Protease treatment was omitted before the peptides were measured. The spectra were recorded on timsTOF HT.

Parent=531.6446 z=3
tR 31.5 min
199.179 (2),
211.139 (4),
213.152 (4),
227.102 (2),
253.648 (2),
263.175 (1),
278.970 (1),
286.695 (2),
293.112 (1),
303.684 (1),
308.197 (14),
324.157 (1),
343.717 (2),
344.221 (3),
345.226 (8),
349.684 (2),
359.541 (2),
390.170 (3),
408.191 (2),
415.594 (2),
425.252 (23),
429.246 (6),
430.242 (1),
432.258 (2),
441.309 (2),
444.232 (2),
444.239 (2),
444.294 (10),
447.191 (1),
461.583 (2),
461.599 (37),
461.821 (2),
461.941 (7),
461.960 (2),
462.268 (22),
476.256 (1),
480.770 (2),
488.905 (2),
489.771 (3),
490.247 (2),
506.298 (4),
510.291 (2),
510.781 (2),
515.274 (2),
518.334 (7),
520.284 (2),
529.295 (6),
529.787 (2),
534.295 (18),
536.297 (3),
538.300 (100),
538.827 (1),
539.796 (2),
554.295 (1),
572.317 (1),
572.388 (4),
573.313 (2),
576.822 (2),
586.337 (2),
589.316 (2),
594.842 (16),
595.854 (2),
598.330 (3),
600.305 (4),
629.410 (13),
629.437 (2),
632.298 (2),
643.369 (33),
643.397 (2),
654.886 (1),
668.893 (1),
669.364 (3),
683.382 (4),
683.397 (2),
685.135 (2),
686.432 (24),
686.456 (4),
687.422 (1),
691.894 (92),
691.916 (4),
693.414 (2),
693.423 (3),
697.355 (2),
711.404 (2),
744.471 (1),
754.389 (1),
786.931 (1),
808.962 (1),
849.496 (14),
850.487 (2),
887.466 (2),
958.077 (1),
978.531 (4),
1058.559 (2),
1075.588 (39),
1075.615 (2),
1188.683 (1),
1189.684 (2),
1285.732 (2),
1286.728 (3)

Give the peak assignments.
{"y3+": 345.226, "y4+": 444.294, "y5+": 572.388, "y5++": 286.695, "y6+": 629.410, "y7+": 686.432, "y7++": 343.717, "y8+": 849.496, "y8++": 425.252, "y9+": 978.531, "y9++": 489.771, "y10+": 1075.588, "y10++": 538.300, "y11+": 1188.683, "y11++": 594.842, "y12+": 1285.732, "y12++": 643.369, "y12+++": 429.246, "y13++": 691.894, "y13+++": 461.599, "b3+": 308.197, "b5+": 518.334, "y9-H2O++": 480.770, "y10-NH3+": 1058.559, "y10-H2O++": 529.295, "y10-NH3++": 529.787, "y13-NH3++": 683.382, "internal PE": 227.102, "internal EY": 293.112, "internal PEYG": 447.191, "internal PPLPE": 534.295, "internal PLPEY": 600.305, "internal PPLPEY": 697.355, "y11+ 13C": 1189.684}

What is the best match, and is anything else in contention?
PLPPLPEYGGKVRLG
Certainty: high